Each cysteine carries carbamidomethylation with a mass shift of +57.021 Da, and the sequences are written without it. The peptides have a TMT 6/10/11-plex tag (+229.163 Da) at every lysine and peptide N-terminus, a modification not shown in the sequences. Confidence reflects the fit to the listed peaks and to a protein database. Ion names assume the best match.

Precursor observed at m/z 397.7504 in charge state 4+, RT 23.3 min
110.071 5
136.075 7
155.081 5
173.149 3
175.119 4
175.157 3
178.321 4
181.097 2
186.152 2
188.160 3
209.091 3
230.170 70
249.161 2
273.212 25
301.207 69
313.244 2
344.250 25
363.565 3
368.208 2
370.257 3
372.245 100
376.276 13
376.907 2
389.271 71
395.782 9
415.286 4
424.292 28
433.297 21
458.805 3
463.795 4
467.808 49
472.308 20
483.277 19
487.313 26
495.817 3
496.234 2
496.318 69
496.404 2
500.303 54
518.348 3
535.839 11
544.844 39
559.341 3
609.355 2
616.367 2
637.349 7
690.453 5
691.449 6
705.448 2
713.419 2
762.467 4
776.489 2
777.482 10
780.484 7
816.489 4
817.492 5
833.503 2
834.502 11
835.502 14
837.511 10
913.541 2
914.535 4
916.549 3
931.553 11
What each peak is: 376.276 is y1 +K, 433.297 is y2 +G, 395.782 is y3(2+) +K, 424.292 is y4(2+) +G, 467.808 is y5(2+) +S, 496.318 is y6(2+) +G, 544.844 is y7(2+) +P, 363.565 is y7(3+), 301.207 is b1 +A, 372.245 is b2 +A, 500.303 is b3 +Q, 415.286 is y2-H2O, 458.805 is y5-H2O(2+), 487.313 is y6-H2O(2+), 535.839 is y7-H2O(2+), 483.277 is b3-NH3, 637.349 is b5-NH3, 273.212 is a1, 344.250 is a2, 472.308 is a3, 155.081 is internal PG, 559.341 is internal GSGK, 230.170 is whole tag
Assignment: AAQPGSGKGK (confidence 0.99)
PTMs: only the fixed ones | Chemical formula: C61[13C]12H125N16[15N]3O19 | Monoisotopic mass: 1586.9713 Da | Bonds covered: 9 of 9 | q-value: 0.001 | Protein: Lupus La protein (SSB, P05455) | Organism: Homo sapiens | Residues whose order the peaks leave open: none

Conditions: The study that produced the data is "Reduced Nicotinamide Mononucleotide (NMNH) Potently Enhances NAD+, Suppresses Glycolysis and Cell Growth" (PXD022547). The material is from Homo sapiens. Conditions of this sample: material: cultured cells. Enzyme used for proteolysis: trypsin. Instrument: Orbitrap Fusion Lumos; fragmentation: HCD.